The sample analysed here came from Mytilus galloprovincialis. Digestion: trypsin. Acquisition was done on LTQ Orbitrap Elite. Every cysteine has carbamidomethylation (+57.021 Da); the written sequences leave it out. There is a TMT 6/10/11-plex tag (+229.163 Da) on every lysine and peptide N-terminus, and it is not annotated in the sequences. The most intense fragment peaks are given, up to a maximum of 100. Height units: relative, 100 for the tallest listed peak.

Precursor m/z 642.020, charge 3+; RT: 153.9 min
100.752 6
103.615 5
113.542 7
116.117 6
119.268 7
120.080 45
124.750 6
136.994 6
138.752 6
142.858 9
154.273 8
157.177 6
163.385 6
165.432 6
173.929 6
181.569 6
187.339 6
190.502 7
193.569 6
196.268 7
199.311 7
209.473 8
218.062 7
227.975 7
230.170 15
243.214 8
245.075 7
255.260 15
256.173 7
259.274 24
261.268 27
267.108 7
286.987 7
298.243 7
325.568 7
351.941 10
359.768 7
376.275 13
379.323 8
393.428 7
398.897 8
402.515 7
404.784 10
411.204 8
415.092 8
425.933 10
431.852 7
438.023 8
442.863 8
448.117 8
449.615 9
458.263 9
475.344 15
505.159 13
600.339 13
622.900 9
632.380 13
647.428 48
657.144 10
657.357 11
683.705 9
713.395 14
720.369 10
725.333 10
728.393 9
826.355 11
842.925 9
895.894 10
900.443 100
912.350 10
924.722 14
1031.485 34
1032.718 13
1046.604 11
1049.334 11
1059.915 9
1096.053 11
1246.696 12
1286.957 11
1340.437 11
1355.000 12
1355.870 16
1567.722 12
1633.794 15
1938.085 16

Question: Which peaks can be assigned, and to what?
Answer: b8 900.443, y4 647.428, imm F 120.080, b9 1031.485, cleaved tag 230.170, y2 475.344, y1 376.275, b4 600.339, b5 657.357, b2 458.263, b6 728.393

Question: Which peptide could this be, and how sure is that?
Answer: MPAAGAGDMFVATVK
Posterior probability: 99%

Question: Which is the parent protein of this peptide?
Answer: Large ribosomal subunit protein uL14 (AM593_04477, A0A3R5Q2L8), residues 35 to 49.